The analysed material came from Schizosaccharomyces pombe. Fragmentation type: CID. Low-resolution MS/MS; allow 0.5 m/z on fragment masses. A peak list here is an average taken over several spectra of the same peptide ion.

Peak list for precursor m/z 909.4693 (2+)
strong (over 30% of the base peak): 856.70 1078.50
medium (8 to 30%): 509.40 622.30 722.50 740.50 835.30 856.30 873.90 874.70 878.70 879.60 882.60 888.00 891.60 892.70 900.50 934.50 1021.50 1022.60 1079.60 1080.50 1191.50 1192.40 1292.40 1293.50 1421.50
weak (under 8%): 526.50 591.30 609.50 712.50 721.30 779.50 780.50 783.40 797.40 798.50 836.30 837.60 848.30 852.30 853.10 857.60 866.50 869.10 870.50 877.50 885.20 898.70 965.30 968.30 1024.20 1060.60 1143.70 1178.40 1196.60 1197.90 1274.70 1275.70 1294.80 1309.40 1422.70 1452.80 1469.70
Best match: LPSVETLGSVNVIC[+57.0215]SDK - high
Mods: carbamidomethylation on C14
Elemental formula: C77H132N20O28S
Explained intensity: 54%
Bonds covered: 12 of 16
Identified fragments: y4 (509.40) | y5 (622.30) | y6 (721.30) | y7 (835.30) | y8 (934.50) | y9 (1021.50) | y10 (1078.50) | y11 (1191.50) | y12 (1292.40) | y13 (1421.50) | y16 2+ (853.10) | b7 (740.50) | b8 (797.40) | b12 (1196.60) | b14 (1469.70) | y10-H2O (1060.60) | y12-H2O (1274.70) | b6-H2O (609.50) | b7-H2O (722.50) | b8-H2O (779.50) | b9-H2O (866.50) | b14-NH3 (1452.80) | a7 (712.50) | prec-H2O 2+ (900.50) | y7 13C (836.30) | y9 13C (1022.60) | y11 13C (1192.40) | y12 13C (1293.50) | y13 13C (1422.70)